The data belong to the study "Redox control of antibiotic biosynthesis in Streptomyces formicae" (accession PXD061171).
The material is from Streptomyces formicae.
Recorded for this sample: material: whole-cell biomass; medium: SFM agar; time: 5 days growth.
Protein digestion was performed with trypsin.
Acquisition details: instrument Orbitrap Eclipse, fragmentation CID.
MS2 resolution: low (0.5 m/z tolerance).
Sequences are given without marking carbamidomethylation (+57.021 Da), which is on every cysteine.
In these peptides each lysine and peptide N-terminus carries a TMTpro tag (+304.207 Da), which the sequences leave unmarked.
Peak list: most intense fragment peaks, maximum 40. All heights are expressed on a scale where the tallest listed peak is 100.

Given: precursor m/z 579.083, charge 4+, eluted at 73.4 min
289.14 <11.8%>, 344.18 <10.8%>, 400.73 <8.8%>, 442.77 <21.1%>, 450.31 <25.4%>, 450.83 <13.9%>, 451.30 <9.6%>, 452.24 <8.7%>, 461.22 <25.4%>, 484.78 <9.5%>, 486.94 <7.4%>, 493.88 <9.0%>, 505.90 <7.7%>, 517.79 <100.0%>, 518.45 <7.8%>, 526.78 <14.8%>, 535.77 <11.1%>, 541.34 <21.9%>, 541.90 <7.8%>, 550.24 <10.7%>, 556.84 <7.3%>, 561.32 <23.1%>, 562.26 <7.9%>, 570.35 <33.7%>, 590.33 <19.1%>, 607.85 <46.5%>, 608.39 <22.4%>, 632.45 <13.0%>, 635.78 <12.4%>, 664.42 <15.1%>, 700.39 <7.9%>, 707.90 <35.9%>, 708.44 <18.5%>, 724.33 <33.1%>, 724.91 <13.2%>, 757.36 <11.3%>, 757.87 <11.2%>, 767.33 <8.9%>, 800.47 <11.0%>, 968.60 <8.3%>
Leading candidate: DGLPIVSLDQAHSPQK (very high)
Chemical formula: C90[13C]14H171N23[15N]4O31
Explained intensity: 21%
Taxon: Streptomyces formicae
Measured neutral mass: 2312.303 Da
Order not fixed by the main ion series: D1-L3, P4-I5, V6-S7, L8-K16
Peaks accounted for: {"550.24": "b8^2 or y7^2", "561.32": "y2-H2O", "590.33": "b3", "607.85": "y8^2 or b9^2", "664.42": "y9^2", "757.36": "y11^2", "800.47": "b5", "968.60": "b7-H2O"}